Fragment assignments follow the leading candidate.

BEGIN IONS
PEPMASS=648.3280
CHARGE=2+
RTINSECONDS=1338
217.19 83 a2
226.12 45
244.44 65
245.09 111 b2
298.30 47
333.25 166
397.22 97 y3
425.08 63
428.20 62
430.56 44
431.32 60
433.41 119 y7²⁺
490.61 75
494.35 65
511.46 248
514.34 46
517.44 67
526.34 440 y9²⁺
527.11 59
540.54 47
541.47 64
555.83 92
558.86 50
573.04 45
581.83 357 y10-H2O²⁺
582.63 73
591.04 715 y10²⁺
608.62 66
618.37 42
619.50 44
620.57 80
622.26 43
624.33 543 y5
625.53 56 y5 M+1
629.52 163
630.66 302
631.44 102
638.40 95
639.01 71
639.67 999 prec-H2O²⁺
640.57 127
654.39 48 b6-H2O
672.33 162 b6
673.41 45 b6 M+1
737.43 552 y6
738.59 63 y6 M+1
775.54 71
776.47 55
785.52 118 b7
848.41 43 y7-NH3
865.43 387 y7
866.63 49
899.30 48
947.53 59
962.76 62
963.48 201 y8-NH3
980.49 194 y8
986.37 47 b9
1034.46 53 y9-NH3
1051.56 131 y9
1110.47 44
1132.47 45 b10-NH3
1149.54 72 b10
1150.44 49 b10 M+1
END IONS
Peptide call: DEADKIINSYK - 0.99
Modified residues: none
Elemental formula: C56H90N14O21
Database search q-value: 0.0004
Taxon: Acetobacterium wieringae
Residues whose order the peaks leave open: none

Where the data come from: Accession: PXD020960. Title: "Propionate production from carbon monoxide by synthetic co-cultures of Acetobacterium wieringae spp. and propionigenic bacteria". The study's record names Acetobacterium wieringae and Anaerotignum neopropionicum DSM 3847. The sample: strain: Acetobacterium wieringae strain JM + Anaerotignum neopropionicum DSM 3847; material: cell pellet; treatment: carbon monoxide with 20 mM acetate; medium: basal medium with 1 mM formate, 0.1 g/L yeast extract, 20 mM acetate, CO/N2/CO2 (50:30:20) headspace; time: day 4; extract: SDS lysate, in-gel trypsin digest; fraction: gel slice 2. The peptides result from digestion with trypsin. Instrument = LTQ Orbitrap; fragmentation = CID. Fragment tolerance: 0.5 m/z.